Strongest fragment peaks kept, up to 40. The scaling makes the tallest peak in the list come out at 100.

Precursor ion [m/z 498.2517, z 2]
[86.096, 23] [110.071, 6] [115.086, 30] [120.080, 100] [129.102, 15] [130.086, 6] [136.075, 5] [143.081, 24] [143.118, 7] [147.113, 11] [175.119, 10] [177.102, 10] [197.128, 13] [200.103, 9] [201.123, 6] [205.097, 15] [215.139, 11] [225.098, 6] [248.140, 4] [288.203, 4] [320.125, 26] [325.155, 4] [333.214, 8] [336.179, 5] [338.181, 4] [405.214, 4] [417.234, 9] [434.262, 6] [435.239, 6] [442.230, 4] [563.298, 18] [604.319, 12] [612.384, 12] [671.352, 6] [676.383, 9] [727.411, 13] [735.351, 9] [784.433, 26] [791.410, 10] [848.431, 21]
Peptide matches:
- FGDIQM[Oxidation]LR (99%)
Molecular formula: C43H70N12O13S | Measured neutral mass: 994.489 Da
What each peak is:
imm L/I	86.096
imm F	120.080
y1	175.119
a2	177.102
b2	205.097
y2	288.203
b3	320.125
y3	435.239
y4	563.298
y5-CH4SO	612.384
y5	676.383
y6-CH4SO	727.411
y7-CH4SO	784.433
y6	791.410
y7	848.431

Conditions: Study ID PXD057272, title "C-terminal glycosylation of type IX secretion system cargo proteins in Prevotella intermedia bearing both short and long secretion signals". Derived from Prevotella intermedia ATCC 25611 = DSM 20706. Sample conditions: strain: ATCC 25611; medium: brain-heart infusion and tryptic soy broth with hemin, vitamin K and cysteine; time: 24 h growth. Proteins were proteolysed with trypsin. Acquired on Orbitrap Fusion Lumos.